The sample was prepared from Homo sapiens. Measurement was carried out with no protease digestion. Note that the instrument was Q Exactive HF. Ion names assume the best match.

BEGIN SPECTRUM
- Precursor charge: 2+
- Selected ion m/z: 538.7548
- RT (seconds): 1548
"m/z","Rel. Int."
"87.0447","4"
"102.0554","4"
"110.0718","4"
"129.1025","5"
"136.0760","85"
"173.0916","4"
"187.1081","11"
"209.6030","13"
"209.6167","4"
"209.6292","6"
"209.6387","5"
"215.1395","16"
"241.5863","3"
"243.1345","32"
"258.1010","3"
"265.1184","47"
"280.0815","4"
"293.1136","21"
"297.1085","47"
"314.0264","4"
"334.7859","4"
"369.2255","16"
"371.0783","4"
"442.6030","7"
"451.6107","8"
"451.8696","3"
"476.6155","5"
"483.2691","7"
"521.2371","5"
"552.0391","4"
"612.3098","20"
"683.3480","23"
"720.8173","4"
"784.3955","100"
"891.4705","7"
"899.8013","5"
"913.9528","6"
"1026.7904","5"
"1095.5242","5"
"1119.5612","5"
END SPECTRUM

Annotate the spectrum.
y3 (369.2255); y4 (483.2691); y5 (612.3098); y6 (683.3480); y7 (784.3955); b2 (293.1136); a2 (265.1184); internal-TA (173.0916); imm. E (102.0554); imm. Y (136.0760)

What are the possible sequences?
* YETAENPRP (very high, 99%)